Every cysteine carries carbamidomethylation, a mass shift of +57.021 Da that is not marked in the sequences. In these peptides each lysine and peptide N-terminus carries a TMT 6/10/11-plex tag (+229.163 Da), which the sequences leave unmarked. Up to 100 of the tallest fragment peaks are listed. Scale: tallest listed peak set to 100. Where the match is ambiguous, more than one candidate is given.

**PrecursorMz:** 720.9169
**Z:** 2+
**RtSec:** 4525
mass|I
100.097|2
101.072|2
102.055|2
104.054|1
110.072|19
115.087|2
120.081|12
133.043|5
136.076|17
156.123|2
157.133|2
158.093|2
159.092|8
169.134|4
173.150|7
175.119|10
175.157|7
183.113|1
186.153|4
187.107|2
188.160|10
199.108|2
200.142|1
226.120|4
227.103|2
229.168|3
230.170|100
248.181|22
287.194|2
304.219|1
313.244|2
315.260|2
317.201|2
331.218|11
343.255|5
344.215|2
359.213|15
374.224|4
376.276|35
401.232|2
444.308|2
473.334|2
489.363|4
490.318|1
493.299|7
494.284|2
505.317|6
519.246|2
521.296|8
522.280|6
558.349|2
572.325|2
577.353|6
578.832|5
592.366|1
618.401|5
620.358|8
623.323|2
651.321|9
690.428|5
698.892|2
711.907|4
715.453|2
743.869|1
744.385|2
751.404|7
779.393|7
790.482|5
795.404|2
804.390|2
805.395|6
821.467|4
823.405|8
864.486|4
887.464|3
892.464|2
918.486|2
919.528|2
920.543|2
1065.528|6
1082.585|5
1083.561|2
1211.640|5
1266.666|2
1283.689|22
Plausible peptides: {"SGFVMLSNK": "confident"}
Mods: only the fixed ones
Elemental formula: C59[13C]8H111N13[15N]2O17S
Calculated monoisotopic mass: 1439.8212 Da
Explained intensity: 40%
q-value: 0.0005
Protein: Vitamin K-dependent protein S (PROS1, A0ABI7XN73)
Position in protein: 230-238
Protein's organism: Felis catus
Precursor neutral mass: 1439.819 Da
Order not fixed by the main ion series: none
What each peak is:
m/z 104.05: imm M
m/z 120.08: imm F
m/z 230.17: intact tag
m/z 317.20: b1
m/z 374.22: b2
m/z 376.28: y1
m/z 490.32: y2
m/z 493.30: a3
m/z 521.30: b3
m/z 577.35: y3
m/z 592.37: a4
m/z 620.36: b4
m/z 690.43: y4
m/z 711.91: p-H2O++
m/z 751.40: b5
m/z 821.47: y5
m/z 864.49: b6
m/z 920.54: y6
Likely co-fragmented peptide: EYEATLEK/2 at m/z 720.90, with y2 505.32, b2 522.28, y3 618.40, b3 651.32, y5 790.48, b5 823.41, y6 919.53, b7 1065.53

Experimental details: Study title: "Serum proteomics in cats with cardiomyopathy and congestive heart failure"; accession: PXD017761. The biological source of the sample is Felis catus. Sample conditions: material: serum. The proteins underwent trypsin digestion. Spectra were acquired on Q Exactive.